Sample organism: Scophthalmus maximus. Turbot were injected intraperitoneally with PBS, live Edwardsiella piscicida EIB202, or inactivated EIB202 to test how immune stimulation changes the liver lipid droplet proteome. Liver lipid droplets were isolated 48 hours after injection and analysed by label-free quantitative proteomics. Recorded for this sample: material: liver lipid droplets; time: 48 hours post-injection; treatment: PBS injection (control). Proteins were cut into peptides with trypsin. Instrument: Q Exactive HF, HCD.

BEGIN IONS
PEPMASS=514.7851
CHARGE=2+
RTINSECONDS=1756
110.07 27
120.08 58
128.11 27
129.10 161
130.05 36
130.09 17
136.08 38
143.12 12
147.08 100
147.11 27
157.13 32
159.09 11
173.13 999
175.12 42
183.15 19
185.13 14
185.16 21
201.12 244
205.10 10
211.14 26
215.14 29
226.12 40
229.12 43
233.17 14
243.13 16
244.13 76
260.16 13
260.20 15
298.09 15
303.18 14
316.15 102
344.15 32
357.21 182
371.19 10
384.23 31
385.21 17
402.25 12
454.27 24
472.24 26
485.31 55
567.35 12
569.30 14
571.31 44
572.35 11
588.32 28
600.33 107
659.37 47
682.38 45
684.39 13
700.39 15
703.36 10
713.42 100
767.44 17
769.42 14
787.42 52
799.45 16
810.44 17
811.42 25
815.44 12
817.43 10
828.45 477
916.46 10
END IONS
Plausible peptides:
1. SIDLDKPLQ - 99%
Mods: none
Formula: C45H77N11O16
Precursor mass error: +0.7 ppm
Matched intensity: 72%
Backbone bonds with an ion: 7 of 8
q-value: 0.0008
Peptide ends: one end was not made by the enzyme
Order taken from the database: S1-I2
Peak labels:
- y1, 147.08
- y2, 260.16
- y3, 357.21
- y4, 485.31
- y5, 600.33
- y6, 713.42
- y7, 828.45
- b2, 201.12
- b3, 316.15
- b7, 769.42
- b7++, 385.21
- y1-NH3, 130.05
- y2-NH3, 243.13
- y7-H2O, 810.44
- y7-NH3, 811.42
- a2, 173.13
- PL-CO internal, 183.15
- PL internal, 211.14
- ID internal, 229.12
- DK internal, 244.13
- DLD internal, 344.15
- DLDK internal, 472.24